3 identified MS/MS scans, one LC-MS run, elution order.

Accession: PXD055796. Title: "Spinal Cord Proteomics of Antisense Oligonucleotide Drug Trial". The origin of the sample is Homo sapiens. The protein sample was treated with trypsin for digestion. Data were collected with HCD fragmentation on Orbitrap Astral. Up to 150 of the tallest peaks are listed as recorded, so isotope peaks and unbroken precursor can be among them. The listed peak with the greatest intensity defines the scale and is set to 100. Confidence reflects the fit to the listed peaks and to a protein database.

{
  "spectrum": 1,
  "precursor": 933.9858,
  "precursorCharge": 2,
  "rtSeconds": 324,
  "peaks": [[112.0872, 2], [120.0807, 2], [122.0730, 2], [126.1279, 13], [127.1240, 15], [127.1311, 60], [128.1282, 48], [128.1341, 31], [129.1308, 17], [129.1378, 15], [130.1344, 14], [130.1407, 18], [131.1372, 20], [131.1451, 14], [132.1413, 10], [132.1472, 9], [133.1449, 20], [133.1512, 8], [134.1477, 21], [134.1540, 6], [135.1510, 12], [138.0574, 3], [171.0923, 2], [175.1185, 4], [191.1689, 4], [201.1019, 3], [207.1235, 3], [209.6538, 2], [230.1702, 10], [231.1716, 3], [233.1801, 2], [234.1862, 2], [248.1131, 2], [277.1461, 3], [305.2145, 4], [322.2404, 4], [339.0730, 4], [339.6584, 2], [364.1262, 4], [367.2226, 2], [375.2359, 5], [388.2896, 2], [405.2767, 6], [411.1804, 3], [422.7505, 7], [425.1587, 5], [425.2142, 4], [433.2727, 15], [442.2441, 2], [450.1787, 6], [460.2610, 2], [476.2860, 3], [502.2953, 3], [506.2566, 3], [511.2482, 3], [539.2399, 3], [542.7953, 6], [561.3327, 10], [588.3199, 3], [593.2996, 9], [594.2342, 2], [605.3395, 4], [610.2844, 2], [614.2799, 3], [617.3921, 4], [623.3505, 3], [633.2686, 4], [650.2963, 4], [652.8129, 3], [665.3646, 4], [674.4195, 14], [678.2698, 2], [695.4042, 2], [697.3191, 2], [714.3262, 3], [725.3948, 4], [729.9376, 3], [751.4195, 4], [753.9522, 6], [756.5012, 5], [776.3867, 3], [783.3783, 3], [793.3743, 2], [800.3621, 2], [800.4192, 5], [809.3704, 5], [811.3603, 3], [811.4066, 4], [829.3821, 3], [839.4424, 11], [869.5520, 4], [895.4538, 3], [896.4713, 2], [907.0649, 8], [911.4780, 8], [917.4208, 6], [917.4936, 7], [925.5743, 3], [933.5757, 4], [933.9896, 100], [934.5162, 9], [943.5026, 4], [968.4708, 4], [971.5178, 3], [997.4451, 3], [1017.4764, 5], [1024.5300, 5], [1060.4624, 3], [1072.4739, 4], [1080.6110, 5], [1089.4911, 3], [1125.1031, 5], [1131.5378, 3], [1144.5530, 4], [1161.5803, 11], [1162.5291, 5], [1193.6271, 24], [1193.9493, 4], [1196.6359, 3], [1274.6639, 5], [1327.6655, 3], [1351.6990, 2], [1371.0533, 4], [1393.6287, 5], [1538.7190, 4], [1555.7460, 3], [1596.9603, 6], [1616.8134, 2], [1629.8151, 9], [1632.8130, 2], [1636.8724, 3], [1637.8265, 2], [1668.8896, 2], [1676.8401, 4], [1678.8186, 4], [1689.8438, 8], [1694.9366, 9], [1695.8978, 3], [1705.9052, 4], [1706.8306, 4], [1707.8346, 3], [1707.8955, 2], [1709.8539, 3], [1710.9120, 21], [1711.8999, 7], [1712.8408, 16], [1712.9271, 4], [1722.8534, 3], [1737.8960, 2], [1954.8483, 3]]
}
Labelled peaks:
m/z 112.0872: imm(R-NH3)
m/z 120.0807: imm(F)
m/z 126.1279: reporter ion
m/z 127.1240: reporter ion
m/z 127.1311: reporter ion
m/z 128.1282: reporter ion
m/z 128.1341: reporter ion
m/z 129.1308: reporter ion
m/z 129.1378: reporter ion
m/z 130.1344: reporter ion
m/z 130.1407: reporter ion
m/z 131.1372: reporter ion
m/z 131.1451: reporter ion
m/z 132.1413: reporter ion
m/z 132.1472: reporter ion
m/z 133.1449: reporter ion
m/z 133.1512: reporter ion
m/z 134.1477: reporter ion
m/z 134.1540: reporter ion
m/z 135.1510: reporter ion
m/z 175.1185: y1
m/z 305.2145: intact tag
m/z 375.2359: y3
m/z 405.2767: a1
m/z 433.2727: b1
m/z 476.2860: y4
m/z 542.7953: b6++
m/z 593.2996: b2
m/z 605.3395: y5-H2O
m/z 623.3505: y5
m/z 783.3783: y6
m/z 896.4713: y7
m/z 933.9896: precursor++
m/z 943.5026: a5
m/z 971.5178: b5
m/z 1024.5300: y8
m/z 1144.5530: y9-NH3
m/z 1161.5803: y9
m/z 1274.6639: y10
Matches: {"[+304.2071]-QC[+57.0215]IHQLC[+57.0215]FTSLR": "very high, 99%"}
Modified residues: a TMTpro tag on the N-terminus, carbamidomethylation on C2 and carbamidomethylation on C7
Monoisotopic mass: 1865.9565 Da
Error: +0.3 ppm
Backbone bonds with an ion: 10 of 11
Observed mass: 1865.957 Da
Residues the ladder does not order: S10-L11

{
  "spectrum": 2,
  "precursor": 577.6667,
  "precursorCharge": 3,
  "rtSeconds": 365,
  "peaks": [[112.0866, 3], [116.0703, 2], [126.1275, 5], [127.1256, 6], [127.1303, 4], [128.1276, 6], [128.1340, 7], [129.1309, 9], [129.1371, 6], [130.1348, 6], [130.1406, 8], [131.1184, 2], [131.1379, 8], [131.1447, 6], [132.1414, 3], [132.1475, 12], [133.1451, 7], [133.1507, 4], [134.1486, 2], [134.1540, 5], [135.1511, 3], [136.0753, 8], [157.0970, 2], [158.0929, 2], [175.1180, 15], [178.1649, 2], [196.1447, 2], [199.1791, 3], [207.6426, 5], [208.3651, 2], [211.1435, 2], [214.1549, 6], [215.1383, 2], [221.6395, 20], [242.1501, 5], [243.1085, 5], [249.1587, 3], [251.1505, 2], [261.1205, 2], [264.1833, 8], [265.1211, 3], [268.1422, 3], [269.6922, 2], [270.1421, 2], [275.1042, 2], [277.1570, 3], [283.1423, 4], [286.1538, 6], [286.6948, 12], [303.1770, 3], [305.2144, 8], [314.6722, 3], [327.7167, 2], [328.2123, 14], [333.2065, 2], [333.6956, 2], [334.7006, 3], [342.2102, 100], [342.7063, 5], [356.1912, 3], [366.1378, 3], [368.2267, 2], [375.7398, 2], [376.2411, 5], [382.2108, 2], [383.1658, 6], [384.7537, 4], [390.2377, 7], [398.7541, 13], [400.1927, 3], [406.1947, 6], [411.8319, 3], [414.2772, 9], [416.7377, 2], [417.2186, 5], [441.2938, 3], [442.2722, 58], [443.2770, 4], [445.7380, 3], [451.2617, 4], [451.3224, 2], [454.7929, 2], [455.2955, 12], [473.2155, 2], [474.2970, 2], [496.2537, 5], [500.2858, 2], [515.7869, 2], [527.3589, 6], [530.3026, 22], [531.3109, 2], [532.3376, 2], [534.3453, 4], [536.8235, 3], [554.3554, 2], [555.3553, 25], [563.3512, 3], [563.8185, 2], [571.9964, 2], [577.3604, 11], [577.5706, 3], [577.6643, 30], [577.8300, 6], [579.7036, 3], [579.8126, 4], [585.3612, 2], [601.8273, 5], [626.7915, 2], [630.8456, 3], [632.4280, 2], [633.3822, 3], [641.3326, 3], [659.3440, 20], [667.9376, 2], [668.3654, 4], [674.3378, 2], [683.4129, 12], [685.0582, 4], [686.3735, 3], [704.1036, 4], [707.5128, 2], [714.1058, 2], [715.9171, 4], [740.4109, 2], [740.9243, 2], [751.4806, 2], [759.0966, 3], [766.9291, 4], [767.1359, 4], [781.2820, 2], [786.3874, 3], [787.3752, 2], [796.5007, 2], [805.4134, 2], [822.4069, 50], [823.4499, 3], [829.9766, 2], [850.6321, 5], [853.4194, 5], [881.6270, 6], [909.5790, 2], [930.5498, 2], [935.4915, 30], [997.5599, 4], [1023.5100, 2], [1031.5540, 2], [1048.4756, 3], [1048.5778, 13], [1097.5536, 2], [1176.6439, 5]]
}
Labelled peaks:
m/z 112.0866: imm(R-NH3)
m/z 126.1275: reporter ion
m/z 127.1256: reporter ion
m/z 127.1303: reporter ion
m/z 128.1276: reporter ion
m/z 128.1340: reporter ion
m/z 129.1309: reporter ion
m/z 129.1371: reporter ion
m/z 130.1348: reporter ion
m/z 130.1406: reporter ion
m/z 131.1379: reporter ion
m/z 131.1447: reporter ion
m/z 132.1414: reporter ion
m/z 132.1475: reporter ion
m/z 133.1451: reporter ion
m/z 133.1507: reporter ion
m/z 134.1486: reporter ion
m/z 134.1540: reporter ion
m/z 135.1511: reporter ion
m/z 136.0753: imm(Y)
m/z 158.0929: y1-NH3
m/z 175.1180: y1
m/z 214.1549: int(LQ-CO)
m/z 221.6395: b1++
m/z 242.1501: int(LQ)
m/z 243.1085: int(NQ)
m/z 303.1770: y2
m/z 305.2144: intact tag
m/z 333.2065: b3-H2O++
m/z 333.6956: b3-NH3++
m/z 342.2102: b3++
m/z 356.1912: int(INQ)
m/z 390.2377: b4-NH3++
m/z 398.7541: b4++
m/z 400.1927: y3-NH3
m/z 406.1947: int(IYE)
m/z 414.2772: a1
m/z 417.2186: y3
m/z 442.2722: b1
m/z 443.2770: b1 isotope
m/z 455.2955: b5++
m/z 515.7869: y8-H2O++
m/z 527.3589: a2
m/z 530.3026: y4
m/z 531.3109: y4 isotope
m/z 536.8235: b6++
m/z 555.3553: b2
m/z 577.6643: precursor+++
m/z 579.8126: y9-H2O++
m/z 641.3326: y5-H2O
m/z 659.3440: y5
m/z 683.4129: b3
m/z 796.5007: b4
m/z 822.4069: y6
m/z 909.5790: b5
m/z 935.4915: y7
m/z 1031.5540: y8-NH3
m/z 1048.5778: y8
Matches: {"[+304.2071]-HLQIIYEINQR": "very high, 99%"}
Modified residues: a TMTpro tag on the N-terminus
Monoisotopic mass: 1729.9800 Da
Error: -1.0 ppm
Backbone bonds with an ion: 10 of 10
Observed mass: 1729.978 Da
Residues the ladder does not order: none

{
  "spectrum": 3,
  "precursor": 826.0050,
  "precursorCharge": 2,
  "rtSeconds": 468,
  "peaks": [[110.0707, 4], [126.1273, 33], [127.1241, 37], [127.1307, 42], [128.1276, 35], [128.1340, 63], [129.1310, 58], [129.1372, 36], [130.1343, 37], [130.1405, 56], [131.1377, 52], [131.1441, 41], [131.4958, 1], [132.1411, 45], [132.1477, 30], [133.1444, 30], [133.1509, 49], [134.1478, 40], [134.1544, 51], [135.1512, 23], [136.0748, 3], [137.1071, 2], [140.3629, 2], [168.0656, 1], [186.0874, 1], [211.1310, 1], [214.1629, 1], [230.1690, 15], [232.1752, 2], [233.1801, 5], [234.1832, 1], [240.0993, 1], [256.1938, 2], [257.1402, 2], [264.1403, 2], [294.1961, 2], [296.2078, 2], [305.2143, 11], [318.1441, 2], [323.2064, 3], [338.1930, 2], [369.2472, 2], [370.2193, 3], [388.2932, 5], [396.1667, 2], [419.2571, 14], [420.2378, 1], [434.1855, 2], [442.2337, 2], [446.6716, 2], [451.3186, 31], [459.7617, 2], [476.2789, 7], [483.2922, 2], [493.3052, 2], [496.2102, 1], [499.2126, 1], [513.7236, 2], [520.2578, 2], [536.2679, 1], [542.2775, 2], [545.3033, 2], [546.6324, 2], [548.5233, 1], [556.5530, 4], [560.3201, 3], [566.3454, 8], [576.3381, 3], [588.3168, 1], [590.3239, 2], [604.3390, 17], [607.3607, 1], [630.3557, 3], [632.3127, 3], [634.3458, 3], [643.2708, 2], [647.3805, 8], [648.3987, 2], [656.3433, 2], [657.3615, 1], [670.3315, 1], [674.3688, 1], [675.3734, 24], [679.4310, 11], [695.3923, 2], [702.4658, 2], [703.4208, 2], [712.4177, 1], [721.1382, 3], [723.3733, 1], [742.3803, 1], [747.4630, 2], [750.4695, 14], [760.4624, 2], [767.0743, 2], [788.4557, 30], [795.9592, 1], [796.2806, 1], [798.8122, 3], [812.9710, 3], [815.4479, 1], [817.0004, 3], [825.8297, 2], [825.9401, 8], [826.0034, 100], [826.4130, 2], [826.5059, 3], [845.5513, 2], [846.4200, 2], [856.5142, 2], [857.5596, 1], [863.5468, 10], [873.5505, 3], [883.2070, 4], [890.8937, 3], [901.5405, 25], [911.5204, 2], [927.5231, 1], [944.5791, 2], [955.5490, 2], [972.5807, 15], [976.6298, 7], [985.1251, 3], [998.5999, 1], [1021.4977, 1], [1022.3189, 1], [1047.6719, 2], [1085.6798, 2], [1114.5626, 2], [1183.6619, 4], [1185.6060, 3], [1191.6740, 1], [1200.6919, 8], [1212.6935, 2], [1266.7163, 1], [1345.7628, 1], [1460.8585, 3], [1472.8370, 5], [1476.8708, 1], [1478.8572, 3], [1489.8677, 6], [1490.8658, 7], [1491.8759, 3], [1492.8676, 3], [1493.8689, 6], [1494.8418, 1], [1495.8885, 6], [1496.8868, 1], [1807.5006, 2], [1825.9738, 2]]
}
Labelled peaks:
m/z 126.1273: reporter ion
m/z 127.1241: reporter ion
m/z 127.1307: reporter ion
m/z 128.1276: reporter ion
m/z 128.1340: reporter ion
m/z 129.1310: reporter ion
m/z 129.1372: reporter ion
m/z 130.1343: reporter ion
m/z 130.1405: reporter ion
m/z 131.1377: reporter ion
m/z 131.1441: reporter ion
m/z 132.1411: reporter ion
m/z 132.1477: reporter ion
m/z 133.1444: reporter ion
m/z 133.1509: reporter ion
m/z 134.1478: reporter ion
m/z 134.1544: reporter ion
m/z 135.1512: reporter ion
m/z 186.0874: int(GQ)
m/z 305.2143: intact tag
m/z 369.2472: int(ALLA)
m/z 419.2571: b1
m/z 451.3186: y1
m/z 476.2789: b2
m/z 566.3454: y2
m/z 576.3381: a3
m/z 604.3390: b3
m/z 647.3805: a4
m/z 657.3615: b4-H2O
m/z 675.3734: b4
m/z 679.4310: y3
m/z 750.4695: y4
m/z 760.4624: a5
m/z 788.4557: b5
m/z 817.0004: precursor-H2O++
m/z 826.0034: precursor++
m/z 826.5059: precursor++ isotope
m/z 845.5513: y5-H2O
m/z 863.5468: y5
m/z 873.5505: a6
m/z 901.5405: b6
m/z 944.5791: a7
m/z 955.5490: b7-NH3
m/z 972.5807: b7
m/z 976.6298: y6
m/z 1047.6719: y7
m/z 1183.6619: b9-NH3
m/z 1200.6919: b9
Matches: {"[+304.2071]-NGQALLALDK[+304.2071]": "very high, 99%"}
Modified residues: a TMTpro tag on the N-terminus and a TMTpro tag on K10
Monoisotopic mass: 1649.9962 Da
Error: -0.4 ppm
Backbone bonds with an ion: 9 of 9
Observed mass: 1649.995 Da
Residues the ladder does not order: none